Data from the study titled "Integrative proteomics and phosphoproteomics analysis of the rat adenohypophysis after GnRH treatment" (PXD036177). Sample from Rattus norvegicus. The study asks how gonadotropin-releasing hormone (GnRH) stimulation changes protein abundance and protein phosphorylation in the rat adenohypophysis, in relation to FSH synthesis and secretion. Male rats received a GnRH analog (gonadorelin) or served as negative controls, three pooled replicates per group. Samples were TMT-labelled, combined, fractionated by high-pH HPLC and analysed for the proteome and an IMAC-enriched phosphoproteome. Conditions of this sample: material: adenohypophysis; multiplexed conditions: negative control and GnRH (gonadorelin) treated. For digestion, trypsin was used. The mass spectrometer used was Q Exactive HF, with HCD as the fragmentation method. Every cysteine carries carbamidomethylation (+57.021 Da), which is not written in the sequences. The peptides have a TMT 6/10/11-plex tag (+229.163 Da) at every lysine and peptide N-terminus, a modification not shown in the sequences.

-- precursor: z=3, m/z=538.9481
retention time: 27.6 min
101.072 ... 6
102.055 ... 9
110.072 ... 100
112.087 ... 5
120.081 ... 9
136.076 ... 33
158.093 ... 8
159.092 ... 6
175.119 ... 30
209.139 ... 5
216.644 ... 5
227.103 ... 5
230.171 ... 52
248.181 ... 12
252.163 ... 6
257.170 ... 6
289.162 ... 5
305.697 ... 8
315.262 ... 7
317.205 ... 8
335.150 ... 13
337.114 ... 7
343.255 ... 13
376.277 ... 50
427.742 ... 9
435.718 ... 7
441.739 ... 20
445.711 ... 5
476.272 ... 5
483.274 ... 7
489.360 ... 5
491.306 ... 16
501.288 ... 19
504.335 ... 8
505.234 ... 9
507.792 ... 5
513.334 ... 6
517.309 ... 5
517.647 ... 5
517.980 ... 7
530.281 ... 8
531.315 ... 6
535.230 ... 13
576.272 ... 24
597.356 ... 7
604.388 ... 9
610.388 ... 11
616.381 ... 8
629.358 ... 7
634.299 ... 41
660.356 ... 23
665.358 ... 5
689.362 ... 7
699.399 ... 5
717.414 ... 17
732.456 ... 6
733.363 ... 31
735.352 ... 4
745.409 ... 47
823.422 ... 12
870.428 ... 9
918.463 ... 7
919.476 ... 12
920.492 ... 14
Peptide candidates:
- SPSPFHVVAECR (near certain)
Modified residues: only the fixed ones; Theoretical neutral mass: 1613.8187 Da; Cleavages seen: 8 of 11; Protein: Aspartyl aminopeptidase (Dnpep, A6JW17)
Peak identities: 175.12 = y1, 335.15 = y2, 535.23 = y4, 634.30 = y5, 733.36 = y6, 870.43 = y7, 435.72 = y7++, 317.21 = b1, 501.29 = b3, 745.41 = b5, 441.74 = b6++, 158.09 = y1-NH3, 483.27 = b3-H2O, 717.41 = a5, 102.06 = imm E, 110.07 = imm H, 112.09 = imm R-NH3, 120.08 = imm F, 230.17 = whole tag